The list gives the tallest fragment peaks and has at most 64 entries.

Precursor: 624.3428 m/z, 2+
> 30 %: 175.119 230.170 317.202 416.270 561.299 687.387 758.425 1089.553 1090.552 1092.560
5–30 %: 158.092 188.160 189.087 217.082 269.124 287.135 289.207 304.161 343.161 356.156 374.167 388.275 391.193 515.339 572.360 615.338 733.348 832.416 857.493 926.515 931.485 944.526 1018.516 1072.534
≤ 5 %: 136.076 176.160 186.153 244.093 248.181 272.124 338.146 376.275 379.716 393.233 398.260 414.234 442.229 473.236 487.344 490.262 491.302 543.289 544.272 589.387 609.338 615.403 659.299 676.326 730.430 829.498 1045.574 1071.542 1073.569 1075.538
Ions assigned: 175.119 -> y1 | 304.161 -> y2 | 391.193 -> y3 | 490.262 -> y4 | 561.299 -> y5 | 676.326 -> y6 | 733.348 -> y7 | 832.416 -> y8 | 931.485 -> y9 | 317.202 -> b1 | 416.270 -> b2 | 515.339 -> b3 | 572.360 -> b4 | 687.387 -> b5 | 758.425 -> b6 | 857.493 -> b7 | 944.526 -> b8 | 1073.569 -> b9 | 158.092 -> y1-17 | 287.135 -> y2-17 | 374.167 -> y3-17 | 473.236 -> y4-17 | 543.289 -> y5-18 | 544.272 -> y5-17 | 659.299 -> y6-17 | 398.260 -> b2-18 | 926.515 -> b8-18 | 289.207 -> a1 | 388.275 -> a2 | 487.344 -> a3 | 730.430 -> a6 | 829.498 -> a7 | 1045.574 -> a9 | 615.338 -> prec-18^2+ | 189.087 -> SE-28 internal | 217.082 -> SE internal | 244.093 -> GDA internal | 272.124 -> VGD internal | 343.161 -> VGDA internal | 230.170 -> cleaved tag
First choice: (+229.16)-SVVGDAVSER (99%)
Monoisotopic mass: 1246.6720 Da
Share of listed intensity explained: 75%
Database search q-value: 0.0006
Protein: Protein HBS1 (HBS1, Q9W074)
Protein positions: 109-118
Organism: Drosophila melanogaster
Observed mass: 1246.671 Da
Order taken from the database: none

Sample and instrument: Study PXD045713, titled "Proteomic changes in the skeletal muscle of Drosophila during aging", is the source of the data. Derived from Drosophila melanogaster. Sample conditions: run type: fraction series; strain: w1118; material: thorax (skeletal muscle), male; mixed conditions: age 1 week and 8 weeks; fraction: 7. Proteolysis was carried out with trypsin. Tandem mass spectra were obtained on Orbitrap Fusion by means of HCD fragmentation.